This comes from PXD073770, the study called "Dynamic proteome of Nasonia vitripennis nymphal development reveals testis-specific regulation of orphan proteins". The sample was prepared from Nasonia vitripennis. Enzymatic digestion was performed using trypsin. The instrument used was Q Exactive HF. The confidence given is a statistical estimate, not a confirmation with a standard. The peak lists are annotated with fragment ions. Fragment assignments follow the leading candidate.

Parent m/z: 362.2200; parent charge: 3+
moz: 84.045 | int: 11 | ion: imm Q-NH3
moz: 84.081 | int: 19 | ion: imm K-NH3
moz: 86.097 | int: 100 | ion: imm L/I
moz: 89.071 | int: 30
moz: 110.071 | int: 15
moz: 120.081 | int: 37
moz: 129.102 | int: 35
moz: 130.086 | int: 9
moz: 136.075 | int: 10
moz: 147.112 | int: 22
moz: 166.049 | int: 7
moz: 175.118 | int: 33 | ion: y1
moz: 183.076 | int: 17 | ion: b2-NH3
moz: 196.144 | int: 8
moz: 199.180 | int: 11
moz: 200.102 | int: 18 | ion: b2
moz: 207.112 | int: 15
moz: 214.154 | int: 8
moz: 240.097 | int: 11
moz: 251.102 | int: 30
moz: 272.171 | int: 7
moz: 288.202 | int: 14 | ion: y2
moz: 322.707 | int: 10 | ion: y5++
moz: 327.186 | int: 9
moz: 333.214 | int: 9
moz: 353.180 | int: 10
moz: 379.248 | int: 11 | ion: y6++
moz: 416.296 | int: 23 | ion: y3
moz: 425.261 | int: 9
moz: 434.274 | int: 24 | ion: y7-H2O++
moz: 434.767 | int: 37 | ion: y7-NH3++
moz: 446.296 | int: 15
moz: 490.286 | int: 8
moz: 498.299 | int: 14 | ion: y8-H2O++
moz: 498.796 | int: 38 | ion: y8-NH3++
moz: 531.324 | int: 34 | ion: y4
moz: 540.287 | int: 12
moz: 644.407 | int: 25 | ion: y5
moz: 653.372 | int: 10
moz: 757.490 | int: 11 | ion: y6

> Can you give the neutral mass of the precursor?
The m/z less the proton mass (1.00728), all multiplied by 3, is 1083.638 Da.

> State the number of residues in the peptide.
A total of 9 residues.

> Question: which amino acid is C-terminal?
R = arginine.

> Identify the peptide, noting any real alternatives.
AQQLLDKLR
Reliability: 0.99

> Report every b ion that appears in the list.
b2.